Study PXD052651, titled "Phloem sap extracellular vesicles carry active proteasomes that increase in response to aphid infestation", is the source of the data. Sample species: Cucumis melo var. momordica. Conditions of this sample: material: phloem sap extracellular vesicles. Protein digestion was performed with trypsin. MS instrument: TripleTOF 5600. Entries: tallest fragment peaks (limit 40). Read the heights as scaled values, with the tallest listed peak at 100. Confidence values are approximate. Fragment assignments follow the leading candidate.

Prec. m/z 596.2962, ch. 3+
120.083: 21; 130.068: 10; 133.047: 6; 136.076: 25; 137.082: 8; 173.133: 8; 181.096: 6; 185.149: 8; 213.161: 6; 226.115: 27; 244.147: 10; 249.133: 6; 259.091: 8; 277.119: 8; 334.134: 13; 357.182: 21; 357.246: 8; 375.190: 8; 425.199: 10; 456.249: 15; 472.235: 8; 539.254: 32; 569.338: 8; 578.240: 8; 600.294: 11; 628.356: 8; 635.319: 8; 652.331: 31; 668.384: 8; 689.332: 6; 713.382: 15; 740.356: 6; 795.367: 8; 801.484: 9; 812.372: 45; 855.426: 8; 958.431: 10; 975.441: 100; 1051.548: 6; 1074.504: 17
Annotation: 539.254 is y4; 652.331 is y5 +I; 812.372 is y6 +C(cam); 975.441 is y7 +Y; 1074.504 is y8 +V; 472.235 is b5; 600.294 is b6 +Q; 713.382 is b7 +L; 635.319 is y5-NH3; 226.115 is b3-H2O; 136.076 is imm Y
Proposed sequence: GSVIDQLVYC(cam)INSYR
Conf.: high, 99%
Not ruled out: none close
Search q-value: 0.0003
Source protein: Heat shock 70 kDa protein 15-like (E5676_scaffold347G002400, A0A5D3BXZ3)
Measured neutral mass: 1785.867 Da
Order not shown by the fragments: G1-D5, N12-R15